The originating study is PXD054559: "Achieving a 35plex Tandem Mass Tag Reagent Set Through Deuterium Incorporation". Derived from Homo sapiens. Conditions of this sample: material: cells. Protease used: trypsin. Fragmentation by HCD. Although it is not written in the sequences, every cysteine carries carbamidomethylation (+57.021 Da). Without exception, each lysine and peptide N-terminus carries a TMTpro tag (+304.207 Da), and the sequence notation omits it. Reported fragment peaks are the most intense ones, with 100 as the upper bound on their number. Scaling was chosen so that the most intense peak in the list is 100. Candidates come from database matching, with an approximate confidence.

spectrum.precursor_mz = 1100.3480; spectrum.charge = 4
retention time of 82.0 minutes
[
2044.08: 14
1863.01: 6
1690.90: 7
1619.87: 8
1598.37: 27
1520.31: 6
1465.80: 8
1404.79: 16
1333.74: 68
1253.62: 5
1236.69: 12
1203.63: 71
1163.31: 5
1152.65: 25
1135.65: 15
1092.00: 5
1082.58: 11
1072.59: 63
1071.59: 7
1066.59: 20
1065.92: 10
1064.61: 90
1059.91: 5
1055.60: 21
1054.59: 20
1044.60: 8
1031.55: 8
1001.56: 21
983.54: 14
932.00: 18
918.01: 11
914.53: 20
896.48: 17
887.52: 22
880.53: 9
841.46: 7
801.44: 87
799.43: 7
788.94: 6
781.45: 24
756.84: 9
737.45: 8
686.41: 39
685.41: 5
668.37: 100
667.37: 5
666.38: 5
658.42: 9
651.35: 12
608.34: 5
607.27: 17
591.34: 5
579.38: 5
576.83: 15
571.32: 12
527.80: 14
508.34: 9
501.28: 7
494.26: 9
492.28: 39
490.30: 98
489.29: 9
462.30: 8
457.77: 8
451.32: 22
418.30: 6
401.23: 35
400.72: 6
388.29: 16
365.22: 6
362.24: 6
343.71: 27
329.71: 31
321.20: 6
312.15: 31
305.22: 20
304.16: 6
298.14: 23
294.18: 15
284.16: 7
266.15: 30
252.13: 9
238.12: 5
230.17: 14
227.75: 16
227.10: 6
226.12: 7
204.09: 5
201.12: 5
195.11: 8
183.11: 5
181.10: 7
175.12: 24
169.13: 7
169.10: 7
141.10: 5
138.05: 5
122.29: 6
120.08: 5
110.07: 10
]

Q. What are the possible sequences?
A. {"GQPVDLSAMPPAPEDLKPQQASQAPTAPSVIPPAVER": "99%"}

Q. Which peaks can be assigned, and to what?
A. 141.10 [int PA-28]; 169.10 [int PA]; 175.12 [y1]; 183.11 [int LS-18]; 195.11 [int PP]; 201.12 [int LS]; 226.12 [int QP]; 227.10 [int PE]; 266.15 [int PPA]; 284.16 [int PSV]; 298.14 [int APE]; 304.16 [y2]; 305.22 [whole tag]; 312.15 [int PVD]; 362.24 [b1]; 365.22 [int PPAV]; 462.30 [a2]; 490.30 [b2]; 494.26 [int PPAVE]; 571.32 [y5]; 607.27 [int PPAPED]; 651.35 [y6-17]; 658.42 [a4]; 667.37 [y13^2]; 668.37 [y6]; 686.41 [b4]; 781.45 [y7]; 801.44 [b5]; 880.53 [y8]; 887.52 [int PEDLK]; 914.53 [b6]; 983.54 [b7-18]; 1001.56 [b7]; 1044.60 [a8]; 1054.59 [b8-18]; 1064.61 [y10]; 1065.92 [y28^3]; 1072.59 [b8]; 1135.65 [y11]; 1203.63 [b9]; 1236.69 [y12]; 1333.74 [y13]; 1404.79 [y14]; 1465.80 [y25^2]; 1598.37 [y28^2]; 1619.87 [y16]; 1690.90 [y17]; 2044.08 [y20]